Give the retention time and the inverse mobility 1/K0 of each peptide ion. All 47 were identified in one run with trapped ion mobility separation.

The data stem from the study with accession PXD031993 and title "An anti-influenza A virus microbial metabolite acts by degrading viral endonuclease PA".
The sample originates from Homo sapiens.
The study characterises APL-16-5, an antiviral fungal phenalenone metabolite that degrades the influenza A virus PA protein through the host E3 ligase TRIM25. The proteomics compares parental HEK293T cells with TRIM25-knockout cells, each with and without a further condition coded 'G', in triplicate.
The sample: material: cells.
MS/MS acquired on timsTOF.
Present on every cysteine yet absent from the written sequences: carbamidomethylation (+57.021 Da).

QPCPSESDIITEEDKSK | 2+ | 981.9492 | 23.2 min | 1.166
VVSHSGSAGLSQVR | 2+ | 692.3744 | 9.7 min | 1.007
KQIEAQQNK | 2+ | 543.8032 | 0.9 min | 0.858
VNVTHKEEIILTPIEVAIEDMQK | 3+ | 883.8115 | 79.8 min | 1.019
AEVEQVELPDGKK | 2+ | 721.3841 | 23.0 min | 1.014
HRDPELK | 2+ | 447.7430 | 4.8 min | 0.798
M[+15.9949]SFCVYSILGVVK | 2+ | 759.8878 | 79.1 min | 1.035
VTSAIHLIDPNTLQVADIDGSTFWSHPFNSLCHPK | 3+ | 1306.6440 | 79.3 min | 1.229
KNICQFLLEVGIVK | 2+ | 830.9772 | 73.5 min | 1.108
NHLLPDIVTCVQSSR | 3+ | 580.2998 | 50.4 min | 0.810
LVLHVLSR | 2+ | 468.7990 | 33.0 min | 0.865
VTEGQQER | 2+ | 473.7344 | 4.2 min | 0.803
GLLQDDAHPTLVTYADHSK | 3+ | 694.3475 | 38.2 min | 0.975
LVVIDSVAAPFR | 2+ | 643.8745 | 63.5 min | 0.954
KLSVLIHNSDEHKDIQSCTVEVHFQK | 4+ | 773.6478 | 30.9 min | 0.991
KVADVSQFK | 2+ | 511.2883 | 13.8 min | 0.848
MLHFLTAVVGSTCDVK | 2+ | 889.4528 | 59.2 min | 1.141
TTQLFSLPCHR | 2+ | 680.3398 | 40.0 min | 0.997
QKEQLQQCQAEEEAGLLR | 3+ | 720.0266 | 31.0 min | 0.902
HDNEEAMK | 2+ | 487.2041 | 2.7 min | 0.852
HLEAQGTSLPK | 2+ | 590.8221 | 12.9 min | 0.940
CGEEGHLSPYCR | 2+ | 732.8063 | 13.3 min | 1.002
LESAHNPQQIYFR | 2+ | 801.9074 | 27.9 min | 1.067
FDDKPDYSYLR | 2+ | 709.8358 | 32.1 min | 1.024
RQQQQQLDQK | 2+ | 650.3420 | 6.6 min | 0.950
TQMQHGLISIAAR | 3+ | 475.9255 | 32.7 min | 0.773
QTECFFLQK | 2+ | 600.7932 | 40.3 min | 0.918
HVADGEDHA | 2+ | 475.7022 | 2.7 min | 0.787
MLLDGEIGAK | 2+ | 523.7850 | 41.5 min | 0.872
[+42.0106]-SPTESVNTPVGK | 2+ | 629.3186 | 20.9 min | 0.966
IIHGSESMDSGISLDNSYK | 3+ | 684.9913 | 35.3 min | 0.876
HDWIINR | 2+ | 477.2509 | 25.3 min | 0.812
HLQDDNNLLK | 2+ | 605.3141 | 17.8 min | 0.955
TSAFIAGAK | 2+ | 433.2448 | 18.8 min | 0.762
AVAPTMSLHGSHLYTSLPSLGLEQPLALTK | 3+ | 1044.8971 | 71.6 min | 1.164
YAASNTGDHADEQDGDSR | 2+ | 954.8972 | 7.1 min | 1.089
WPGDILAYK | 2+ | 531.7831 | 57.2 min | 0.860
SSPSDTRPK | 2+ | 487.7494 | 3.2 min | 0.809
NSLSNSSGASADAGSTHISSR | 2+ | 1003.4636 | 10.5 min | 1.149
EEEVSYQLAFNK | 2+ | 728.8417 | 43.9 min | 0.994
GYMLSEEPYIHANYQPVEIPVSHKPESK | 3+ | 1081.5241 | 55.3 min | 1.114
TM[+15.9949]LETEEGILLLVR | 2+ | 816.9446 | 76.7 min | 1.075
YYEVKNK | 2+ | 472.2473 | 13.6 min | 0.855
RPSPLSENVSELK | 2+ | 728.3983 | 26.2 min | 1.029
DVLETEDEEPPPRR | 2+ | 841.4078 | 19.0 min | 1.074
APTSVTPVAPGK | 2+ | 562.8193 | 17.8 min | 0.876
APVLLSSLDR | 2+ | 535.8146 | 47.7 min | 0.893